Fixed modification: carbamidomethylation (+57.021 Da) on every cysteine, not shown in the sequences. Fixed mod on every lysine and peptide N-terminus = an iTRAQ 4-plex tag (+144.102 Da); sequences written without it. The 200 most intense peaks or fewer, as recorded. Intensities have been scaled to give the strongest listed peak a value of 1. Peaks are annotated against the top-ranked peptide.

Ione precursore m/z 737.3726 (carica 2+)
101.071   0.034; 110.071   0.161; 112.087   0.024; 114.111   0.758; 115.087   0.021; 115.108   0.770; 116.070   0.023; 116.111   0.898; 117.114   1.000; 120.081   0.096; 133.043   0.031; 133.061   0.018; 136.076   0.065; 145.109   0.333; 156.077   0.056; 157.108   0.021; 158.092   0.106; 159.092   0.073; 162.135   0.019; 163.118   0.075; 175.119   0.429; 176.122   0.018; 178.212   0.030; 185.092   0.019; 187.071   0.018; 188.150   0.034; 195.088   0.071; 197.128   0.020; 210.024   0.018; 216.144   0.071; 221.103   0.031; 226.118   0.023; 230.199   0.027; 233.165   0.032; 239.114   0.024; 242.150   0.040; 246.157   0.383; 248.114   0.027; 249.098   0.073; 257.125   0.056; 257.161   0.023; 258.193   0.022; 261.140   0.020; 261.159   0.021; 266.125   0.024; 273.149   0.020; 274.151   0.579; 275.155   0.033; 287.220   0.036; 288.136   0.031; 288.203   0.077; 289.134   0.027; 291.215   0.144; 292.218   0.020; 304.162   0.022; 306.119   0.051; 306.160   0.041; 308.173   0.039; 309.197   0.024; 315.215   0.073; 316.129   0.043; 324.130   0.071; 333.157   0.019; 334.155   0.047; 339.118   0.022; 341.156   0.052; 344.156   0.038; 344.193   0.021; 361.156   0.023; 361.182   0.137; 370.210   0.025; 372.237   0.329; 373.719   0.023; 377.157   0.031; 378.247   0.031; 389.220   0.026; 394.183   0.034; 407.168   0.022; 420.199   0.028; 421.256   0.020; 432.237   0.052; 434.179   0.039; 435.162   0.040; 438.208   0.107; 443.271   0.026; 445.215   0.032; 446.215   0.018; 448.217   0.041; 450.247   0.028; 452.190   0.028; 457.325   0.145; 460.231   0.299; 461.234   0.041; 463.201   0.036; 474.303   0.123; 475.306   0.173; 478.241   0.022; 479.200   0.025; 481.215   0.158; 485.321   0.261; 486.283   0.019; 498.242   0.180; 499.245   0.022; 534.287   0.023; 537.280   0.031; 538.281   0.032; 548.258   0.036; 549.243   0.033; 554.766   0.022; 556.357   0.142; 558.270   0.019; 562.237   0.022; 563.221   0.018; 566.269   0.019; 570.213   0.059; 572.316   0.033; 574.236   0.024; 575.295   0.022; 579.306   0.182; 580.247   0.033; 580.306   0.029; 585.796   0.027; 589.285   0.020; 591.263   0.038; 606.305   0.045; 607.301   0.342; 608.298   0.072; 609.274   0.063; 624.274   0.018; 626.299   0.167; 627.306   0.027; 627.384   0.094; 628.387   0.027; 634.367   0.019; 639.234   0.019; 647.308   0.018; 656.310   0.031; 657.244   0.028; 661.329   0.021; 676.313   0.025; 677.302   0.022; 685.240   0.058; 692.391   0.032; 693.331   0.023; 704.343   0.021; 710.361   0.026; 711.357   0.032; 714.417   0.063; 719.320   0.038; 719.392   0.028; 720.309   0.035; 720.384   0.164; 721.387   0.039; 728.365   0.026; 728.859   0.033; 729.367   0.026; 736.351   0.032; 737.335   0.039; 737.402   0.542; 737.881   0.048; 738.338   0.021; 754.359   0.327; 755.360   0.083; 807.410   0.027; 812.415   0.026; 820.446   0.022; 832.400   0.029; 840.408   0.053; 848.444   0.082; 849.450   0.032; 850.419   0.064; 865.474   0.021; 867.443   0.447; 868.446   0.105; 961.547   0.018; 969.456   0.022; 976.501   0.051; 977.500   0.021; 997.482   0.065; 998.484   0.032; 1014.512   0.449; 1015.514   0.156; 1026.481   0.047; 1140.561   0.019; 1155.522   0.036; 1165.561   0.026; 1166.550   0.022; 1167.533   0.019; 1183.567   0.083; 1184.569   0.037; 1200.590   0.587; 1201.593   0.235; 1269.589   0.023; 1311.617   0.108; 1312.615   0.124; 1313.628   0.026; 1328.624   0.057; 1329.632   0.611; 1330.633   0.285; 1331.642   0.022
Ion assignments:
175.119 y1
304.162 y2
361.182 y3
498.242 y4
626.299 y5
754.359 y6
867.443 y7
1014.512 y8
1200.590 y9
274.151 b1
460.231 b2
607.301 b3
720.384 b4
848.444 b5
976.501 b6
585.796 b8^2+
157.108 y1-H2O
158.092 y1-NH3
344.156 y3-NH3
481.215 y4-NH3
609.274 y5-NH3
850.419 y7-NH3
997.482 y8-NH3
1183.567 y9-NH3
589.285 b3-H2O
246.157 a1
432.237 a2
579.306 a3
692.391 a4
820.446 a5
728.365 p-H2O^2+
728.859 p-NH3^2+
187.071 int GE
195.088 int HG
233.165 int FL-CO
242.150 int LQ
257.125 int QQ
261.159 int FL
266.125 int QH
306.119 int HGE-H2O
306.160 int WF-CO
324.130 int HGE
334.155 int WF
370.210 int LQQ
389.220 int FLQ
394.183 int QQH
452.190 int QHGE
575.295 int WFLQ
101.071 Imm-Q
110.071 Imm-H
112.087 Imm-R-NH3
120.081 Imm-F
159.092 Imm-W
145.109 whole tag
114.111 tag reporter
115.108 tag reporter
116.111 tag reporter
117.114 tag reporter
176.122 y1 isotope
275.155 b1 isotope
461.234 b2 isotope
499.245 y4 isotope
580.306 a3 isotope
627.306 y5 isotope
721.387 b4 isotope
729.367 p-NH3^2+ isotope
755.360 y6 isotope
849.450 b5 isotope
868.446 y7 isotope
977.500 b6 isotope
998.484 y8-NH3 isotope
1015.514 y8 isotope
1184.569 y9-NH3 isotope
1201.593 y9 isotope
Top hit: EWFLQQHGER (0.99)
Mods: only the fixed ones
Formula: C64[13C]3H96N19[15N]O18
Mass error: +1.6 ppm
Intensity explained: 63%
Neutral mass: 1472.731 Da
Residues whose order the peaks leave open: none

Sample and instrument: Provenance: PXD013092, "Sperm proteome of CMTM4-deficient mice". Sample origin: Mus musculus. Experimental condition: material: sperm; itraq mix: Cmtm4 knockout and wild type. The proteins underwent trypsin digestion. Which instrument? Q Exactive.